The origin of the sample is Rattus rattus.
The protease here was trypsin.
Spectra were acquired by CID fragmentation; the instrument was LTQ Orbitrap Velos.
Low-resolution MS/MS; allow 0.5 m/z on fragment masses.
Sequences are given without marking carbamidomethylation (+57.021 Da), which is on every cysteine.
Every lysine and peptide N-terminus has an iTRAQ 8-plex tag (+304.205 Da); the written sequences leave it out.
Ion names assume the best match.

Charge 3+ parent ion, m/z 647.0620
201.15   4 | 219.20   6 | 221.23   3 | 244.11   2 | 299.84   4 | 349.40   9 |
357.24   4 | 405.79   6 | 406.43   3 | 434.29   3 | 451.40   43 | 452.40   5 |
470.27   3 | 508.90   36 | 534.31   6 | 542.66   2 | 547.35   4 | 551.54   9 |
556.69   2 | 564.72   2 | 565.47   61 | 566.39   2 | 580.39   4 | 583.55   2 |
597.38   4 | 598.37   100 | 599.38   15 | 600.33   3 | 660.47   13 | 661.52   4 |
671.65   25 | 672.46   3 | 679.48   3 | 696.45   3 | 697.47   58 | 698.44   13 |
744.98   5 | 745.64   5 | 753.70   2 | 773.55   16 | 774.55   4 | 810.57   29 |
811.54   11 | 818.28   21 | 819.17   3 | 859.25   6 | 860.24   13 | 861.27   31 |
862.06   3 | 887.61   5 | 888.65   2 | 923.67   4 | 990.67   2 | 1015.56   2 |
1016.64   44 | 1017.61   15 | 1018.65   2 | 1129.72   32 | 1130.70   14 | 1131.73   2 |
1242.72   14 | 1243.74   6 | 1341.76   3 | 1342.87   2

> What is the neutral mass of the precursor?
A neutral mass of 1938.164 Da follows from (m/z − 1.00728) × 3.

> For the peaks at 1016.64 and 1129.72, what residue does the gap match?
With a residue mass of 113.08, leucine or isoleucine (L/I) matches the gap of 113.08.

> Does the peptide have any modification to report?
Yes, list oxidation on M10.

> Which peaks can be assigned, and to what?
299.84  y2^2
349.40  y3^2
405.79  y4^2
451.40  y1
452.40  y1 isotope
508.90  b6^2
547.35  b2
565.47  b7^2
580.39  y2-H2O
598.37  y2
599.38  y2 isotope
660.47  b3
661.52  b3 isotope
671.65  b9^2
679.48  y3-H2O
697.47  y3
698.44  y3 isotope
753.70  y10^2
773.55  b4
774.55  b4 isotope
810.57  y4
811.54  y4 isotope
887.61  b5
888.65  b5 isotope
923.67  y5
1016.64  b6
1017.61  b6 isotope
1129.72  b7
1130.70  b7 isotope
1242.72  b8
1243.74  b8 isotope
1341.76  b9
1342.87  b9 isotope

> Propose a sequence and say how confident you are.
ELIINEILVM(ox)K (high, 99%)

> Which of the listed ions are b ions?
b2, b3, b4, b5, b6, b7, b8 and b9.

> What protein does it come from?
Serine/threonine-protein kinase PAK 2 (Pak2, Q64303, Rattus norvegicus), residues 289 to 299.

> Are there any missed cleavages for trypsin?
No site was missed.

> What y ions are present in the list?
y1, y2, y3, y4, y5 and y10.